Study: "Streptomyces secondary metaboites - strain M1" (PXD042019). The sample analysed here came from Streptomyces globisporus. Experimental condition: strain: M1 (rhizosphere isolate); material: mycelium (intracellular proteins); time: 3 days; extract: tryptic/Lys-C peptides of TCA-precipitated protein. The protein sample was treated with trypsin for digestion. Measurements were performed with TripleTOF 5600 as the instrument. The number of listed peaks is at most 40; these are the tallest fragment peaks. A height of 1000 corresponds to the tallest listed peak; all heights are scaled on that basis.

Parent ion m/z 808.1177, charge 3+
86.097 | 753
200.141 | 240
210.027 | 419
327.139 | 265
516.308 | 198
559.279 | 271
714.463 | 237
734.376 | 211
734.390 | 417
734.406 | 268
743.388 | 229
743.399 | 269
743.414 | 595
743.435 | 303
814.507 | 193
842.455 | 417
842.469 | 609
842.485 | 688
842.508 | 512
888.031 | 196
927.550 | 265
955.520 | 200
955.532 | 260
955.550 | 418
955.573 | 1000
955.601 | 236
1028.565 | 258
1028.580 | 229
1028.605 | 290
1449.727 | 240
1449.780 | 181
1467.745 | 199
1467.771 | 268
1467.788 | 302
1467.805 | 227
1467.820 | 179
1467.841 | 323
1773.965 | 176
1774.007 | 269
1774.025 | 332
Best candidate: SRSIDLAVIPGDGIGQEVVAQGLK
How sure: 0.90
Mods: none | Elemental formula: C105H180N30O35 | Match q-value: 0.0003 | From protein: 3-isopropylmalate dehydrogenase (leuB, A0ABM9GPE3) | Residues: 2-25 | Species: Streptomyces globisporus | Measured neutral mass: 2421.331 Da | Order taken from the database: S1-D5, L6-A7, P10-I14, G15-V19, A20-K24
Fragment ions: immonium L/I 86.097, b8 842.469, b9 955.550, y15++ 734.390, y15 1467.788, b5 559.279, b7 743.399, y10 1028.580, y5 516.308, y15-H2O 1449.780